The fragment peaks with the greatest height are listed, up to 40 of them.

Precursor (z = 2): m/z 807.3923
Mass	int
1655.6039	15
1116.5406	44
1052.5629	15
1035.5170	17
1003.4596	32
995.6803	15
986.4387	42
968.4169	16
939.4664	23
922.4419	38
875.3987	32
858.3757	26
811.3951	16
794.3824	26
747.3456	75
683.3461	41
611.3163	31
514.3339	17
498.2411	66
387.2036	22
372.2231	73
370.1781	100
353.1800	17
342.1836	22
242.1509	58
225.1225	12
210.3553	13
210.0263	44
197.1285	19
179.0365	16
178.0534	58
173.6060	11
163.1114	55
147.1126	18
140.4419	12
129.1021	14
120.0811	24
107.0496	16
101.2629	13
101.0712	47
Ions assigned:
101.0712: imm Q
129.1021: y1-H2O
147.1126: y1
242.1509: int(LQ)
342.1836: a3
370.1781: b3
372.2231: y3
498.2411: b4
611.3163: b5
683.3461: y7-CH4SO
747.3456: y7
858.3757: y8-NH3
875.3987: y8
939.4664: y9-CH4SO
986.4387: y9-NH3
1003.4596: y9
1116.5406: y10
Peptide call: C(pyrocam)LLQIQQGGNM(ox)PQK [70%]
Precursor neutral mass: 1612.770 Da

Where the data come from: The protease here was trypsin. Instrument: Q Exactive (fragmentation by HCD).